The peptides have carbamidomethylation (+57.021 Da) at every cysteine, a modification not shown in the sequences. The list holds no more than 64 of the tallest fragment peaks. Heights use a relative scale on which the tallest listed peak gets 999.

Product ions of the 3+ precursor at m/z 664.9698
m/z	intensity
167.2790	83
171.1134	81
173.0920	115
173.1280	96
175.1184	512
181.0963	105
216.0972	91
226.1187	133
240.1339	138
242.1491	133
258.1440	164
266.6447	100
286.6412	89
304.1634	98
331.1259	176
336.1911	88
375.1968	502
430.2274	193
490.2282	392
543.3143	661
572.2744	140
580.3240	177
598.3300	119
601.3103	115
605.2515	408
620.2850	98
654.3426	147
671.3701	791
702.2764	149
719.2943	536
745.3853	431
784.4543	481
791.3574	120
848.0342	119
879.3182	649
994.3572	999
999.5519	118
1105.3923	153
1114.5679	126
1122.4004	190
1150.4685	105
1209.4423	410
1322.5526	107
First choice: KETALQLSQDCNDDAER, very strong
Modified residues: only the fixed ones
Calculated mass: 1991.8854 Da
Intensity explained: 80%
Cleavages seen: 14 of 16
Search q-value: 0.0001
Protein match: MIF4G-like type 2 domain-containing protein (TGGT1_249610, S7WG84)
Residues: 1067-1083
Observed mass: 1991.888 Da
Stretches of unproven order: K1-E2, T3-A4
Marked peaks:
internal TA	173.0920
y1	175.1184
internal SQ	216.0972
b2-H2O	240.1339
internal LQ	242.1491
b2	258.1440
y2	304.1634
internal SQD	331.1259
b6++	336.1911
y3	375.1968
b4	430.2274
y4	490.2282
b5	543.3143
y5	605.2515
b6-NH3	654.3426
b6	671.3701
y6-NH3	702.2764
y6	719.2943
b7	784.4543
y7	879.3182
y8	994.3572
b9	999.5519
y9-NH3	1105.3923
b10	1114.5679
y9	1122.4004
y10	1209.4423
y11	1322.5526

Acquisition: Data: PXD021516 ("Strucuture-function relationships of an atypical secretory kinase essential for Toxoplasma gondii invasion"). The sample comes from Toxoplasma gondii GT1. Digestion of the proteins employed trypsin. Instrument = Q Exactive Plus.